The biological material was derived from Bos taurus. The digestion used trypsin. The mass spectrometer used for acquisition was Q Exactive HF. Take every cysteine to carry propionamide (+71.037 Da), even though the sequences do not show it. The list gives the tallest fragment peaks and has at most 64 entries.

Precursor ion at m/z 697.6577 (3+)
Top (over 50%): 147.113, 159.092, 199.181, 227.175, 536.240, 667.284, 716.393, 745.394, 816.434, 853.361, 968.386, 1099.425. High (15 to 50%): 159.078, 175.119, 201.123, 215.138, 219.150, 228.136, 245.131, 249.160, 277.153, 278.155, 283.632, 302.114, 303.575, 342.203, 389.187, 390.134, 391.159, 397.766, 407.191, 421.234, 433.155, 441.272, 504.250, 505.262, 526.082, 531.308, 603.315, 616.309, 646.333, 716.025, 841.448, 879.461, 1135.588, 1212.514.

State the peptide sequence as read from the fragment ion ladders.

With m/z 697.6577 and charge 3+, the precursor has a neutral mass of 2089.951 Da.

y series, C-terminal residue first, counted from water plus a proton (19.018):
y1 147.113: +128.095 = K
y2 278.155: +131.042 = M
y3 407.191: +129.036 = E
y4 536.240: +129.049 = E
y5 667.284: +131.044 = M
y6 853.361: +186.077 = W
y7 968.386: +115.025 = D
y8 1099.425: +131.039 = M
y9 1212.514: +113.089 = L/I
Final y -> MH+: 878.44 = a gap, left open

b ions in order from the N-terminus, measured from a proton (1.007):
b ion 603.315: +602.308 = a gap, left open
b ion 716.393: +113.078 = L/I
b ion 879.461: +163.068 = Y

Combined: {602.308}LYLMDWMEEMK. These steps give only the mass of each gap. Leu and Ile weigh the same, so both are written L.

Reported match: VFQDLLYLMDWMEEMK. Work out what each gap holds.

VFQDL accounts for the 602.308 gap (calc. 602.306).
Peptide mass: 2089.956 Da (calculated).

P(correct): 0.99
Assigned peaks: y1 147.113, y2 278.155, y3 407.191, y4 536.240, y5 667.284, y6 853.361, y7 968.386, y8 1099.425, y9 1212.514, b5 603.315, b6 716.393, b7 879.461, y3-H2O 389.187, a2 219.150, internal LL-CO 199.181, internal LL 227.175, internal LM 245.131, internal LY-CO 249.160, internal LY 277.153, internal DW 302.114, internal DLL 342.203, internal MEE 390.134, internal FQD 391.159, internal MDW 433.155, internal FQDL 504.250, Imm-W 159.092